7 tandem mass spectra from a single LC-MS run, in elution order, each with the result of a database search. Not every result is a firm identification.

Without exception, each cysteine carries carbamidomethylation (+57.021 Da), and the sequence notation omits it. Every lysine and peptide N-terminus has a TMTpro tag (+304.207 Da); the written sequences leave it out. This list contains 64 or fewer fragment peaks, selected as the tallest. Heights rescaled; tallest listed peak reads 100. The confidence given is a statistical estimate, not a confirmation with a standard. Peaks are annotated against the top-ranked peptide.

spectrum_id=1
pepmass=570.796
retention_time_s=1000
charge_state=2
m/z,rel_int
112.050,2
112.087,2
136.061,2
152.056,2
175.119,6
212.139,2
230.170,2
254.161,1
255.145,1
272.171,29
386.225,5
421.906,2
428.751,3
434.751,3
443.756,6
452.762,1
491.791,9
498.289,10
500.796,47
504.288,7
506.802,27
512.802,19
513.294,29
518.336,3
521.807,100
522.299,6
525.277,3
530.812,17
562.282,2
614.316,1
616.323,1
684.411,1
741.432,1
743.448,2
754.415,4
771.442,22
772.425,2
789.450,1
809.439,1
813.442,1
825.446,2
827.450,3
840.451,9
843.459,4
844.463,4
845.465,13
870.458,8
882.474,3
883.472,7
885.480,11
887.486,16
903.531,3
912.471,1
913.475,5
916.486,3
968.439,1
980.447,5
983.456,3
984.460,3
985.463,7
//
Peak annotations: 175.119 is y1 +R, 272.171 is y2 +P, 518.336 is b2 +GR, 254.161 is y2-H2O, 255.145 is y2-NH3, 525.277 is y5-H3PO4, 684.411 is b4-H2O, 771.442 is b5-H3PO4, 386.225 is b5-H3PO4^2, 434.751 is b6-H3PO4^2, 521.807 is precursor-H3PO4^2, 562.282 is precursor-NH3^2, 112.087 is immonium R-NH3
Peptide call: GRPSS(+79.97)PR, strong
Intensity explained: 36%; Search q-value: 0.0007

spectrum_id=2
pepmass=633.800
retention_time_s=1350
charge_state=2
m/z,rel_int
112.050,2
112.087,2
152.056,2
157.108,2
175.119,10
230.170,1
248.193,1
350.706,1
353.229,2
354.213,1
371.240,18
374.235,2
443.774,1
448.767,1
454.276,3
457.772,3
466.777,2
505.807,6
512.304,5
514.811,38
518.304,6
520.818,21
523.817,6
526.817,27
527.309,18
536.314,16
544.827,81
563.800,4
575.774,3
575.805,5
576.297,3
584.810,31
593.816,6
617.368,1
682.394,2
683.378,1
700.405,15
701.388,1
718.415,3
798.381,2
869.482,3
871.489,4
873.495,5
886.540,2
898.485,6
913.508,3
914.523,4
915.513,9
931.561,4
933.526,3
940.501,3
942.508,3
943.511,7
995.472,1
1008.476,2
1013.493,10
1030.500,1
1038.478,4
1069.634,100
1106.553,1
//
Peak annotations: 175.119 is y1 +R, 371.240 is y3 +PV, 157.108 is y1-H2O, 353.229 is y3-H2O, 354.213 is y3-NH3, 454.276 is y4-H3PO4, 617.368 is b3-H3PO4, 798.381 is b4-H3PO4, 584.810 is precursor-H3PO4^2, 112.087 is immonium R-NH3
Peptide call: S(+79.97)RST(+79.97)PVR, moderate; alternatively SRS(+79.97)T(+79.97)PVR, very weak
Source protein: Apoptotic chromatin condensation inducer in the nucleus (Acin1, Q9JIX8)

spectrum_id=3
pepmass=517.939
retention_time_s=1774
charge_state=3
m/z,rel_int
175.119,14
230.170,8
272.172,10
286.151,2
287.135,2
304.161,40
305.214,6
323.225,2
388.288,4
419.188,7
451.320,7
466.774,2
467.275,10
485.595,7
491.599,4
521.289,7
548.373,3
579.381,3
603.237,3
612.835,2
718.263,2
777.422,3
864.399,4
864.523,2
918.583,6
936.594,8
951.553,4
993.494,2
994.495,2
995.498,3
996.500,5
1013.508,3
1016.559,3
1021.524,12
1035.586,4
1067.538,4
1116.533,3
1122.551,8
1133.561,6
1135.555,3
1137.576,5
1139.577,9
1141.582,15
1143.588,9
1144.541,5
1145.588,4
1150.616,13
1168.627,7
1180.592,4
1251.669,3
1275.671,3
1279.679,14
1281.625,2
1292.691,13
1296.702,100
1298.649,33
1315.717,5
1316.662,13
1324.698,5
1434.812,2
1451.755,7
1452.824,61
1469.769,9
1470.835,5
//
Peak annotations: 451.320 is y1 +K, 579.381 is y2 +Q, 864.523 is y4 +RE, 521.289 is b2 +TD, 1013.508 is y5-H2O, 467.275 is y5-H3PO4^2, 305.214 is intact tag
Peptide call: TDS(+79.97)REQK, strong
Intensity explained: 7%; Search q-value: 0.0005; Source protein: DNA mismatch repair protein Mlh1 (Mlh1, Q9JK91)

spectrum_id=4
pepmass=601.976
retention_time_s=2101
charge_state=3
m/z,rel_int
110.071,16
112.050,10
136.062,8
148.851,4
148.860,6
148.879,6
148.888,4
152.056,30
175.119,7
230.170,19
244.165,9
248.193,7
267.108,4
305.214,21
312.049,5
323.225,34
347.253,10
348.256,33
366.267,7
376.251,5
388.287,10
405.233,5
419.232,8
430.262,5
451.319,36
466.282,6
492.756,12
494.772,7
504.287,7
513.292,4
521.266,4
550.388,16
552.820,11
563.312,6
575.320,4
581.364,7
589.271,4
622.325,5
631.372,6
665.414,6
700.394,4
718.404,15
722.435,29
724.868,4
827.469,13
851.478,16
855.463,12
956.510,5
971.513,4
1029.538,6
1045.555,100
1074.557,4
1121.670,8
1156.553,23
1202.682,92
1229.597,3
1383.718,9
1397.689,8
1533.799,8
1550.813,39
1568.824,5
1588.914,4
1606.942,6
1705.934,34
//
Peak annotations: 451.319 is y1 +K, 550.388 is y2 +V, 665.414 is y3 +D, 722.435 is y4 +G, 851.478 is y5 +E, 494.772 is y6^2 +H, 971.513 is y6-NH3, 631.372 is b4-H3PO4, 718.404 is b5-H3PO4, 855.463 is b6-H3PO4, 492.756 is b7-H3PO4^2, 521.266 is b8-H3PO4^2, 1156.553 is b9-H3PO4, 110.071 is immonium H, 305.214 is intact tag
Peptide call: SVS(+79.97)ASHEGDVK, weak; alternatively S(+79.97)VSASHEGDVK, very weak; alternatively SVSAS(+79.97)HEGDVK, very weak
Source protein: Delta(14)-sterol reductase LBR (Lbr, Q3U9G9)

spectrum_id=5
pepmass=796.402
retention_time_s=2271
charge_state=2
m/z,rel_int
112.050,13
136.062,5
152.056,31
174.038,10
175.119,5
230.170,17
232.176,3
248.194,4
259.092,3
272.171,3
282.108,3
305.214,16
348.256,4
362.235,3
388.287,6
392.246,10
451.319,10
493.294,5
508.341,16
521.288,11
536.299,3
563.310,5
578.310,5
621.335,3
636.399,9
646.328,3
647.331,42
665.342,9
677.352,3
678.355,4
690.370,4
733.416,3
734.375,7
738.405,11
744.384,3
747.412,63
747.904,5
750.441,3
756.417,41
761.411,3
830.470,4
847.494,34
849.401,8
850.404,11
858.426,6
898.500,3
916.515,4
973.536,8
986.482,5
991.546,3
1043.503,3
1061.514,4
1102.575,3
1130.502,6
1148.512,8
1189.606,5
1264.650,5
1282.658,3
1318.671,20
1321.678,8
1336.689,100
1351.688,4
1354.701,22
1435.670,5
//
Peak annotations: 451.319 is y1 +K, 508.341 is y2 +G, 636.399 is y3 +Q, 750.441 is y4 +N, 847.494 is y5 +P, 392.246 is b1 +S, 521.288 is b2 +E, 578.310 is b3 +G, 733.416 is y4-NH3, 830.470 is y5-NH3, 916.515 is y6-H3PO4, 973.536 is y7-H3PO4, 1102.575 is y8-H3PO4, 647.331 is b4-H3PO4, 744.384 is b5-H3PO4, 858.426 is b6-H3PO4, 986.482 is b7-H3PO4, 1043.503 is b8-H3PO4, 493.294 is a2, 747.412 is precursor-H3PO4^2, 305.214 is intact tag
Peptide call: SEGS(+79.97)PNQGK, very strong
Intensity explained: 38%; Source protein: Ribosome-binding protein 1 (Rrbp1, Q99PL5)

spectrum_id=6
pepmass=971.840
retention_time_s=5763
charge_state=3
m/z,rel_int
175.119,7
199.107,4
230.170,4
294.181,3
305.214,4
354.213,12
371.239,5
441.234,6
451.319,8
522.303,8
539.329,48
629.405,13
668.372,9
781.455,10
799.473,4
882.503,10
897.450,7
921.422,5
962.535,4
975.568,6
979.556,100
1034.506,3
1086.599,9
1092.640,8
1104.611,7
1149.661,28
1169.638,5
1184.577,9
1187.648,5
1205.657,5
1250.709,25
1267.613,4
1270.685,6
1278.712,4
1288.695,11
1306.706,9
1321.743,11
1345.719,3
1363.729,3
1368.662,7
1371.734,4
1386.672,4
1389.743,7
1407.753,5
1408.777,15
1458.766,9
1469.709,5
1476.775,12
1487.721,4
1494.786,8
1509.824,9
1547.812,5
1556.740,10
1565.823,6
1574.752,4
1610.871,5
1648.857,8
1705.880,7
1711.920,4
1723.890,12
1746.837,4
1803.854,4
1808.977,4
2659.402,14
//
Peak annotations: 175.119 is y1 +R, 371.239 is y3 +PV, 539.329 is y5 +PA, 668.372 is y6 +E, 781.455 is y7 +L, 882.503 is y8 +T, 979.556 is y9 +P, 1092.640 is y10 +L, 1149.661 is y11 +G, 1250.709 is y12 +T, 1321.743 is y13 +A, 1408.777 is y14 +S, 1509.824 is y15 +T, 1610.871 is y16 +T, 1711.920 is y17 +T, 354.213 is y3-NH3, 522.303 is y5-NH3, 962.535 is y9-NH3, 629.405 is b3-H3PO4, 897.450 is b5-H2O, 1104.611 is b7-H3PO4, 1184.577 is b7-H2O, 1205.657 is b8-H3PO4, 1306.706 is b9-H3PO4, 1386.672 is b9-H2O, 1407.753 is b10-H3PO4, 1487.721 is b10-H2O, 1494.786 is b11-H3PO4, 1574.752 is b11-H2O, 1565.823 is b12-H3PO4, 1746.837 is b13-H2O, 1723.890 is b14-H3PO4, 1803.854 is b14-H2O, 199.107 is int PT, 441.234 is int PTLE, 305.214 is intact tag
Peptide call: RVS(+79.97)STWTTTTSATGLPTLEPAPVR, moderate; alternatively RVSS(+79.97)TWTTTTSATGLPTLEPAPVR, very weak; alternatively RVSST(+79.97)WTTTTSATGLPTLEPAPVR, very weak
Source protein: cGMP-inhibited 3',5'-cyclic phosphodiesterase 3A (Pde3a, Q9Z0X4)

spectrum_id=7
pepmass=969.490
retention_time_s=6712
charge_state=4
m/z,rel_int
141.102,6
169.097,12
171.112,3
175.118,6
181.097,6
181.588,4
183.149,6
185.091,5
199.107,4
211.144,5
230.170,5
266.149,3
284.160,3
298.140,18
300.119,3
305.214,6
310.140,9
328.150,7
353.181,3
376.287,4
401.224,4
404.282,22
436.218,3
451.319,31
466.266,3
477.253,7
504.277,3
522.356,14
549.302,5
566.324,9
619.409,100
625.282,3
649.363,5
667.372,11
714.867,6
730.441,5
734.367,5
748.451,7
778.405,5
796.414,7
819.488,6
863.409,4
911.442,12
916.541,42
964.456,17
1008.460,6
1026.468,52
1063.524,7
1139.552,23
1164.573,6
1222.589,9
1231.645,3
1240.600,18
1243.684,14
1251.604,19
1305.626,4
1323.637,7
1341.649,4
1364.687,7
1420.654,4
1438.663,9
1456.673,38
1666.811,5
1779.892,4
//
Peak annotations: 451.319 is y1 +K, 522.356 is y2 +A, 619.409 is y3 +P, 748.451 is y4 +E, 819.488 is y5 +A, 916.541 is y6 +P, 1243.684 is y9 +PTE, 566.324 is b3 +GGF, 667.372 is b4 +T, 796.414 is b5 +E, 911.442 is b6 +D, 1026.468 is b7 +D, 1139.552 is b8 +L, 1240.600 is b9 +T, 1341.649 is b10 +T, 1456.673 is b11 +D, 1666.811 is b13 +PL, 1779.892 is b14 +L, 730.441 is y4-H2O, 649.363 is b4-H2O, 778.405 is b5-H2O, 1008.460 is b7-H2O, 1222.589 is b9-H2O, 1323.637 is b10-H2O, 1438.663 is b11-H2O, 141.102 is int PA-CO, 169.097 is int PA, 171.112 is int TP-CO, 181.097 is int TP-H2O, 183.149 is int PL-CO, 185.091 is int PS, 199.107 is int TP, 211.144 is int PL, 266.149 is int PSV-H2O, 284.160 is int PSV, 298.140 is int EPA, 310.140 is int PTE-H2O, 328.150 is int PTE, 625.282 is int PTEPAE, 305.214 is intact tag
Peptide call: GGFTEDDLTTDPLLSTS(+79.97)PSVITPTEPAEPAK, weak; alternatively GGFTEDDLTTDPLLSTSPSVIT(+79.97)PTEPAEPAK, very weak; alternatively GGFTEDDLTTDPLLS(+79.97)TSPSVITPTEPAEPAK, very weak; alternatively GGFTEDDLTTDPLLSTSPS(+79.97)VITPTEPAEPAK, very weak
Source protein: Microtubule-associated protein 9 (Map9, Q3TRR0)

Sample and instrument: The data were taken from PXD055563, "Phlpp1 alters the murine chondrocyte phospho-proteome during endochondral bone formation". Species sampled: Mus musculus. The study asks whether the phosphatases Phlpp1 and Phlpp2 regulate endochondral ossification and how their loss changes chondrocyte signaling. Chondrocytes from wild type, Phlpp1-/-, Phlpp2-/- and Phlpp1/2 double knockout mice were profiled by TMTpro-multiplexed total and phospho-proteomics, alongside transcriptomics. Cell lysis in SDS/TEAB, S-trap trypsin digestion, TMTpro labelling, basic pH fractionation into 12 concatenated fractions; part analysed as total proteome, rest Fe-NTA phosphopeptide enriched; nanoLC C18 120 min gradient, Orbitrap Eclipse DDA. The protease here was trypsin.